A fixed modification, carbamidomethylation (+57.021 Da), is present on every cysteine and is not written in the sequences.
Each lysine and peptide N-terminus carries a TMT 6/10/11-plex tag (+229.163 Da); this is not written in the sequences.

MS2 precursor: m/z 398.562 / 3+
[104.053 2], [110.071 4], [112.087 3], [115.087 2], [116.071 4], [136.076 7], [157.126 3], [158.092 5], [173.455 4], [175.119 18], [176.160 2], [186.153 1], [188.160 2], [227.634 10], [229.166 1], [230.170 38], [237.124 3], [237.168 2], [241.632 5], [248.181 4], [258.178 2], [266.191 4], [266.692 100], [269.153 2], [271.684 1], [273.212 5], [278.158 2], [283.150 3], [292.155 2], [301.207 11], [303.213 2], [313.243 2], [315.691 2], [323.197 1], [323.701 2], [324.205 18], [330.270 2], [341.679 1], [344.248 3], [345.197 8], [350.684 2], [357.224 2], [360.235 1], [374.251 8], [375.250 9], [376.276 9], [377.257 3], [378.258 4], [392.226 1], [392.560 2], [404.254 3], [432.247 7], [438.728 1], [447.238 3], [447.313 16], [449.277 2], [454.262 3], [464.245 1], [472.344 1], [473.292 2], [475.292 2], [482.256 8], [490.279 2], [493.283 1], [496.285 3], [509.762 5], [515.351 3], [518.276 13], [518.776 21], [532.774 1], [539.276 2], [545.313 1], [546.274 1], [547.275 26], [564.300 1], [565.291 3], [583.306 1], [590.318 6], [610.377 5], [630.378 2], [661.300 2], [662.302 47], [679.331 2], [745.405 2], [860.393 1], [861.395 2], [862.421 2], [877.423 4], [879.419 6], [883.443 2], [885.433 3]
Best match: AMDDGVK (medium, 80%)
Measured neutral mass: 1192.664 Da
Peak annotations:
immonium M: 104.053
tag ion: 230.170
a1: 273.212
b1: 301.207
y1: 376.276
p-18(3+): 392.560
a2: 404.254
b2: 432.247
y6(2+): 447.238
b3: 547.275
b4: 662.302

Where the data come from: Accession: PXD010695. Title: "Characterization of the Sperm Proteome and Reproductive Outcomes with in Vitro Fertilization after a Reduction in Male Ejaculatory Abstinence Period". The sample was prepared from Homo sapiens. Recorded for this sample: material: sperm from semen; clinical group: normal. The protease here was trypsin. The mass spectrometer used was Orbitrap Fusion, with HCD as the fragmentation method.